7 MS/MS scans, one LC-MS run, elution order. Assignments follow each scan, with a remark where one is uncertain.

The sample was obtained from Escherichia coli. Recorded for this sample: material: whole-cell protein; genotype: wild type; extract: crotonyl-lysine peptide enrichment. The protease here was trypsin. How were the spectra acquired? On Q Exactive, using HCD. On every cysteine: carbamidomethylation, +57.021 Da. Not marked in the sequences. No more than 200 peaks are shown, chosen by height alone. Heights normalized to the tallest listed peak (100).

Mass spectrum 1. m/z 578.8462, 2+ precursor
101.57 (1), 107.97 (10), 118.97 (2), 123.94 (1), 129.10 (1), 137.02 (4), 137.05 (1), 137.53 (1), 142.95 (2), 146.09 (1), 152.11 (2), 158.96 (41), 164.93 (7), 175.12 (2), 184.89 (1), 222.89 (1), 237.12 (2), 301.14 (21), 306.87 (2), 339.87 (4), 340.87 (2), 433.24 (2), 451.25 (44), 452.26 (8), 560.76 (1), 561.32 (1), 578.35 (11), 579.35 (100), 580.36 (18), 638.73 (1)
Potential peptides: unknown

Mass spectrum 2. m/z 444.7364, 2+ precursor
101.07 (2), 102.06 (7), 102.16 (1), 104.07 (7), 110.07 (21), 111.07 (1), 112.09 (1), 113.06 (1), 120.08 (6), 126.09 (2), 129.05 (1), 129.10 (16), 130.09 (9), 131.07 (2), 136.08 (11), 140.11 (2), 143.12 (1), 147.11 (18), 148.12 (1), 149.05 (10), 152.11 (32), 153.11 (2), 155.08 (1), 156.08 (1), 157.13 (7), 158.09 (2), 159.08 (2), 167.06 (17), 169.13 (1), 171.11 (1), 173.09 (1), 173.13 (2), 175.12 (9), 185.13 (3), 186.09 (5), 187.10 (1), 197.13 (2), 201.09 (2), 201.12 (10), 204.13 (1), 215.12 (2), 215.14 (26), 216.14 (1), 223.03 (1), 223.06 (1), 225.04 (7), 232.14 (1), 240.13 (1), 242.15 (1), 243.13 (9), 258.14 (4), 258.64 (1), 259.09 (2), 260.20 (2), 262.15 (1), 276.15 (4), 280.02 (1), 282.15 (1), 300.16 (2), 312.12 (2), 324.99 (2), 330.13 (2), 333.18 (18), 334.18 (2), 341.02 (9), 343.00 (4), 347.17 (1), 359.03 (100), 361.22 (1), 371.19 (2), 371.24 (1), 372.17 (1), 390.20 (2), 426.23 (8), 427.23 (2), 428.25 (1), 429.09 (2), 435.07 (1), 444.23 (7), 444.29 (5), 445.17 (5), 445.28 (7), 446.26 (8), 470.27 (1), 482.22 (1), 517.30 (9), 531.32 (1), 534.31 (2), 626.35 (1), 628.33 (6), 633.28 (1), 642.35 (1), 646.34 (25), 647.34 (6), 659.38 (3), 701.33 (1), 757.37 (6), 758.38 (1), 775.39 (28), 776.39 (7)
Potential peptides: {"IEEALGEK": 0.95}
Species: Escherichia coli
Peak labels: 147.11 y1 | 276.15 y2 | 333.18 y3 | 517.30 y5 | 646.34 y6 | 775.39 y7 | 243.13 b2 | 129.10 y1-H2O | 130.09 y1-NH3 | 258.14 y2-H2O | 428.25 y4-H2O | 215.12 y4-NH3++ | 628.33 y6-H2O | 757.37 y7-H2O | 215.14 a2 | 242.15 int ALG | 282.15 int LGE-H2O | 300.16 int LGE | 312.12 int EEA-H2O | 330.13 int EEA | 371.19 int EALG | 102.06 Imm-E | 148.12 y1 isotope | 216.14 a2 isotope | 334.18 y3 isotope | 647.34 y6 isotope | 758.38 y7-H2O isotope | 776.39 y7 isotope

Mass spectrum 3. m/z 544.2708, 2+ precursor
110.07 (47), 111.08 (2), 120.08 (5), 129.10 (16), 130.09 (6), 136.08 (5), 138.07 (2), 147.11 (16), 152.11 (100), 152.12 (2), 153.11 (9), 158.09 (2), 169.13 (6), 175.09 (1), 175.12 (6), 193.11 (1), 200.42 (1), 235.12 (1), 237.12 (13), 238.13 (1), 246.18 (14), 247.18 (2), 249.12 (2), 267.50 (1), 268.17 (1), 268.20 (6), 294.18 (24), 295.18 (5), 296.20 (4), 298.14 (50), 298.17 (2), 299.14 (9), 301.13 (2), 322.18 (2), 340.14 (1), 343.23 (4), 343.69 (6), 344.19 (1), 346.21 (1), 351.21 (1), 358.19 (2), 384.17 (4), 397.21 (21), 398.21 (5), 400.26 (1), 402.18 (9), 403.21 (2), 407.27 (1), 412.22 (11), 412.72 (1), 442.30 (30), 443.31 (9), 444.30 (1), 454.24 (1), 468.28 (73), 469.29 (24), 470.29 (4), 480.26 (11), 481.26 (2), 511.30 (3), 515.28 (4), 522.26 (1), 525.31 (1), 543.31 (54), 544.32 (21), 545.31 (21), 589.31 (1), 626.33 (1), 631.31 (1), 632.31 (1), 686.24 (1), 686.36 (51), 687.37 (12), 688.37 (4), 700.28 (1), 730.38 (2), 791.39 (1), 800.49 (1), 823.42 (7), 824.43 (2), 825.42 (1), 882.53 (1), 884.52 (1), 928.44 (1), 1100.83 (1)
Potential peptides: {"TYHPK(+68.03)MSR": 0.65, "something unlisted": 0.35}
Peak labels: 175.12 y1 | 589.31 y4 | 686.36 y5 | 343.69 y5++ | 823.42 y6 | 412.22 y6++ | 402.18 b3 | 158.09 y1-NH3 | 403.21 y6-H2O++ | 384.17 b3-H2O | 237.12 a2 | 110.07 Imm-H | 136.08 Imm-Y | 111.08 Imm-H isotope | 238.13 a2 isotope | 344.19 y5++ isotope | 412.72 y6++ isotope | 687.37 y5 isotope | 688.37 y5 2nd isotope | 824.43 y6 isotope | 825.42 y6 2nd isotope

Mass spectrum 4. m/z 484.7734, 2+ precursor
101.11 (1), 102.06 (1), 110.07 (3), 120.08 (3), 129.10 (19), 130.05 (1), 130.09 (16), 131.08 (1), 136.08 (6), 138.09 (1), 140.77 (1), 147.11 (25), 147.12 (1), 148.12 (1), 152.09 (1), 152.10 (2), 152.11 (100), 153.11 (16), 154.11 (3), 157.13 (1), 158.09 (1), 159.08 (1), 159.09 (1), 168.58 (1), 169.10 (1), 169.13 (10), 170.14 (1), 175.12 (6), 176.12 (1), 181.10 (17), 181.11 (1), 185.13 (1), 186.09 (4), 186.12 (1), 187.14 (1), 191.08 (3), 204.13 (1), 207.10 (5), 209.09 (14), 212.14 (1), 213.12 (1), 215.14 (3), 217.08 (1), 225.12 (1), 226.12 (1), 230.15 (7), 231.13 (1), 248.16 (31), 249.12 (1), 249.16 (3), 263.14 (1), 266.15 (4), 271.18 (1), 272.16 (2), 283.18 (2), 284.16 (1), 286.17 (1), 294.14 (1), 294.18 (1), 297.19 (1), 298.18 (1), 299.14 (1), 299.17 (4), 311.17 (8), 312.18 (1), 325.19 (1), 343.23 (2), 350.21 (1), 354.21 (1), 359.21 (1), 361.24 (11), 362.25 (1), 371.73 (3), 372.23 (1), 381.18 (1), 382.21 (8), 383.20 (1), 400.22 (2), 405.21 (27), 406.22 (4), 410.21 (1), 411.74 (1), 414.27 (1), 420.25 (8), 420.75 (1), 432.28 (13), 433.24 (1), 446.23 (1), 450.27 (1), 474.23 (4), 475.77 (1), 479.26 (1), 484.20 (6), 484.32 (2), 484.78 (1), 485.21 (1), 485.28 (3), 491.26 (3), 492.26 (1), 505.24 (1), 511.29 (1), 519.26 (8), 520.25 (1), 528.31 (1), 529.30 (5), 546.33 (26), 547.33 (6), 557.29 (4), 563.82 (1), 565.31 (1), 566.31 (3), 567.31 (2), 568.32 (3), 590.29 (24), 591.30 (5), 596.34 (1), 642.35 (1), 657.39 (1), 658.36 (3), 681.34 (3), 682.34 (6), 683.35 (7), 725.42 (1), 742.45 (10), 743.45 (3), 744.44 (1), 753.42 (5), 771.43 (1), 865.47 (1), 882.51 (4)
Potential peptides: {"EPK(+68.03)NALTK": 0.99}
Species: Escherichia coli
Peak labels: 147.11 y1 | 248.16 y2 | 361.24 y3 | 432.28 y4 | 546.33 y5 | 742.45 y6 | 371.73 y6++ | 420.25 y7++ | 129.10 y1-H2O | 130.09 y1-NH3 | 230.15 y2-H2O | 231.13 y2-NH3 | 343.23 y3-H2O | 414.27 y4-H2O | 528.31 y5-H2O | 529.30 y5-NH3 | 725.42 y6-NH3 | 411.74 y7-NH3++ | 209.09 b2-H2O | 405.21 b3-H2O | 519.26 b4-H2O | 590.29 b5-H2O | 102.06 a1 | 475.77 parent-H2O++ | 157.13 int AL-CO | 158.09 int NA-CO | 185.13 int AL | 186.09 int NA | 187.14 int LT-CO | 215.14 int LT | 283.18 int K(+68.03)N-CO | 294.18 int PK(+68.03) | 299.17 int NAL | 311.17 int K(+68.03)N | 382.21 int K(+68.03)NA | 400.22 int NALT | 479.26 int PK(+68.03)NA | 101.11 Imm-K | 148.12 y1 isotope | 249.16 y2 isotope | 312.18 int K(+68.03)N isotope | 362.25 y3 isotope | 372.23 y6++ isotope | 406.22 b3-H2O isotope | 420.75 y7++ isotope | 547.33 y5 isotope | 591.30 b5-H2O isotope

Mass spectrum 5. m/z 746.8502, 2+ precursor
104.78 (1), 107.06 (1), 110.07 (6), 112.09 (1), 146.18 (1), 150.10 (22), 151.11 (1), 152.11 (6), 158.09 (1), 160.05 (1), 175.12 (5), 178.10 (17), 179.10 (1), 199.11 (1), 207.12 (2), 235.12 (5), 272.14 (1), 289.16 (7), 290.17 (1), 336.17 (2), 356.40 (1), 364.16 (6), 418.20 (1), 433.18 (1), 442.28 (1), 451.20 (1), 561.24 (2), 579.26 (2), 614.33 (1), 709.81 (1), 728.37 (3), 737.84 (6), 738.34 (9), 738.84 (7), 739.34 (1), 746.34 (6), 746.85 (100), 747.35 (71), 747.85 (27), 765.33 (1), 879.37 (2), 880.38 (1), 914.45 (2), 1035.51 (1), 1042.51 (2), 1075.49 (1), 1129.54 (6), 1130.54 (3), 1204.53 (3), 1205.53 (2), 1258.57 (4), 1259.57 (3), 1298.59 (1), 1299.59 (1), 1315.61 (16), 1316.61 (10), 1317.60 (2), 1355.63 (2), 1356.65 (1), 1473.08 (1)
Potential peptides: not identified

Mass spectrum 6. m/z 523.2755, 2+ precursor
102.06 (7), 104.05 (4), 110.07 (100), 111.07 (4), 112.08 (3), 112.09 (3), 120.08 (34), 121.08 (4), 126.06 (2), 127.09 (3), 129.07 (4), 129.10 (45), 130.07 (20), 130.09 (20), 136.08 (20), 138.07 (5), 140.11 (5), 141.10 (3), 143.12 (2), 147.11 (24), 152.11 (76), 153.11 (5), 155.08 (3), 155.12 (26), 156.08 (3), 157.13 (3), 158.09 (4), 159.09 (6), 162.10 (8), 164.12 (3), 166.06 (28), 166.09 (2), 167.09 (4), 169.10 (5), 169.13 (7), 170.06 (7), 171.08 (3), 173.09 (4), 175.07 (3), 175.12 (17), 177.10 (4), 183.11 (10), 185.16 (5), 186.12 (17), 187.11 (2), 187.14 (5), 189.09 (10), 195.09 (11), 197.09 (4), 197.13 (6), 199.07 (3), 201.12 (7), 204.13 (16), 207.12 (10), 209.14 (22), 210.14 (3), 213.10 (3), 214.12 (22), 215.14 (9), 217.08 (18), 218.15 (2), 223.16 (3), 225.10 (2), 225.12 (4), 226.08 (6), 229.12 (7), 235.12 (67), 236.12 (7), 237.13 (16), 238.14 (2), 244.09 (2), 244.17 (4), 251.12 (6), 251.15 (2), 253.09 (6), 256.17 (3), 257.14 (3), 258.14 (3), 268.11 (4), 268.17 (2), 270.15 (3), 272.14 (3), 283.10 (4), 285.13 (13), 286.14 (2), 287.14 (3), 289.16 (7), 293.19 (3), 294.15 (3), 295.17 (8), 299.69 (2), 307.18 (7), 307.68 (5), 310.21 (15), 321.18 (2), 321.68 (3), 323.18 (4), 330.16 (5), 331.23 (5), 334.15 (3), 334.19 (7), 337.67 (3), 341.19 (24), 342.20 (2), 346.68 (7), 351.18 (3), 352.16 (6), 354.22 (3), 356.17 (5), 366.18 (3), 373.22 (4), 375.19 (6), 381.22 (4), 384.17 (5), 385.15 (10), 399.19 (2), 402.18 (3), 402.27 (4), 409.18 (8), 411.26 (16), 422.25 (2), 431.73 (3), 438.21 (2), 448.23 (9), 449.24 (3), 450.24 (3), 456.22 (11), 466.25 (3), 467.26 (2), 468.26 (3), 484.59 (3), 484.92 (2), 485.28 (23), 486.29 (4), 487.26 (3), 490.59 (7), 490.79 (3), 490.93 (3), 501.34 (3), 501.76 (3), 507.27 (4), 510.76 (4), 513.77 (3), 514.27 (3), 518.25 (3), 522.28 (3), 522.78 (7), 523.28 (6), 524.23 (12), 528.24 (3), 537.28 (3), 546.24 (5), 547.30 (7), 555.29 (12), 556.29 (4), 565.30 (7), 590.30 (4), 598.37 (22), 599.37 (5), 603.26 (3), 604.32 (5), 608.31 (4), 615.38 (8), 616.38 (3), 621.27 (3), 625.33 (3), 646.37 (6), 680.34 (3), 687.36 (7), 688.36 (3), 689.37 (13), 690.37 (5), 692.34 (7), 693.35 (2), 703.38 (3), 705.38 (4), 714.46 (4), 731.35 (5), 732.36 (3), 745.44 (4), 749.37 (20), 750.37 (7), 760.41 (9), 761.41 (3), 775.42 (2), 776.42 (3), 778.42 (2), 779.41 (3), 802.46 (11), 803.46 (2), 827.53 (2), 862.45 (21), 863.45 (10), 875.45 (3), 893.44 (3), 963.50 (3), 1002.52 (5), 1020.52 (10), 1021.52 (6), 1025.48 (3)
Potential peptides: {"ENGFIK(+68.03)NR": 0.90}
Species: Escherichia coli
Peak labels: 175.12 y1 | 289.16 y2 | 485.28 y3 | 598.37 y4 | 299.69 y4++ | 745.44 y5 | 373.22 y5++ | 802.46 y6 | 244.09 b2 | 158.09 y1-NH3 | 272.14 y2-NH3 | 468.26 y3-NH3 | 450.24 y7-NH3++ | 226.08 b2-H2O | 283.10 b3-H2O | 102.06 a1 | 523.28 parent++ | 112.09 Imm-R-NH3 | 120.08 Imm-F | 121.08 Imm-F isotope | 486.29 y3 isotope | 599.37 y4 isotope | 803.46 y6 isotope

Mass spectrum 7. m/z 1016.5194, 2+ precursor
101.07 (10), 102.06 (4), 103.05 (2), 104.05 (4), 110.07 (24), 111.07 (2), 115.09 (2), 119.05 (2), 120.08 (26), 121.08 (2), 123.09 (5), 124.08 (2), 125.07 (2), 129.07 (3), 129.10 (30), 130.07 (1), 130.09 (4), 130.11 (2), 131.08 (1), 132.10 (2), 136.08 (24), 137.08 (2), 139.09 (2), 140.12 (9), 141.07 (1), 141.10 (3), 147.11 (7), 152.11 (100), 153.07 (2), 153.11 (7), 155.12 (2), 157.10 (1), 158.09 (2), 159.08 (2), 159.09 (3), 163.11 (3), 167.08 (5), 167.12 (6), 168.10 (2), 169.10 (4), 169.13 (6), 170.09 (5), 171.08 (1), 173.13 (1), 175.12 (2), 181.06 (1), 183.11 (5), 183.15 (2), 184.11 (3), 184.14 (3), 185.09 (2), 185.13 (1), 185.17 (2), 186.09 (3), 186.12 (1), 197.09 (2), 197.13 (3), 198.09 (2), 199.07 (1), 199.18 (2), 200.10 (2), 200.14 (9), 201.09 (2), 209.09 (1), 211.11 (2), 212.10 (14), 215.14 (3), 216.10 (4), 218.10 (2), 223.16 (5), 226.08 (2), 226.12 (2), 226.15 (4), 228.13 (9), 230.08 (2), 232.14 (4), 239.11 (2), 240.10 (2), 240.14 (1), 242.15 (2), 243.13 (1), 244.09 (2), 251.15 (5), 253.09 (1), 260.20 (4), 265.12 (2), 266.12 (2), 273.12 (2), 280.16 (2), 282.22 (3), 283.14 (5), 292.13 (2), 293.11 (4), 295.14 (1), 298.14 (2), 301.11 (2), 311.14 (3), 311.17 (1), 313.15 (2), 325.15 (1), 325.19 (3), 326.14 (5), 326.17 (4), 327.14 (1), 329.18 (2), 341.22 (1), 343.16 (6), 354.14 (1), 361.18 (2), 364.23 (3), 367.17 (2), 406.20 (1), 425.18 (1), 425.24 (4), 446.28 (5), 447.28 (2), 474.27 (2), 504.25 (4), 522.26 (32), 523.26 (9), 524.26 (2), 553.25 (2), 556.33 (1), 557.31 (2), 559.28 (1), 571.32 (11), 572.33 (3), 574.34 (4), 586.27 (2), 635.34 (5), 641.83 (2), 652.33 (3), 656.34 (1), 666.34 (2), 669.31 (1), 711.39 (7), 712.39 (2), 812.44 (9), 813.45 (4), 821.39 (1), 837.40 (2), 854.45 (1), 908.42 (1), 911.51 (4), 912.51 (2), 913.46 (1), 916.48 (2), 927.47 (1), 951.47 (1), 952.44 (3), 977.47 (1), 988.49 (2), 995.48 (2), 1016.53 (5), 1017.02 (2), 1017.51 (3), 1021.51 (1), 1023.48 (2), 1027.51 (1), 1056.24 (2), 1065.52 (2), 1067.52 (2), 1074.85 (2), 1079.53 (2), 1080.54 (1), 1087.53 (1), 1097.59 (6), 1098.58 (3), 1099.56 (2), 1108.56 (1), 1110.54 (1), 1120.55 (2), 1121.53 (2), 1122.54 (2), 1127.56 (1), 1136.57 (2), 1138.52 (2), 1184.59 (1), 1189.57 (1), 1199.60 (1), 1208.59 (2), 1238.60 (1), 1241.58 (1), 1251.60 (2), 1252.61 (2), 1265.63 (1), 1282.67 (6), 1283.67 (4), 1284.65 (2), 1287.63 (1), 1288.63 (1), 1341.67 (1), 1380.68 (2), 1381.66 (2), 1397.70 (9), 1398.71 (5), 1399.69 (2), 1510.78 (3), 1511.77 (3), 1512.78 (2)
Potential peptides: unknown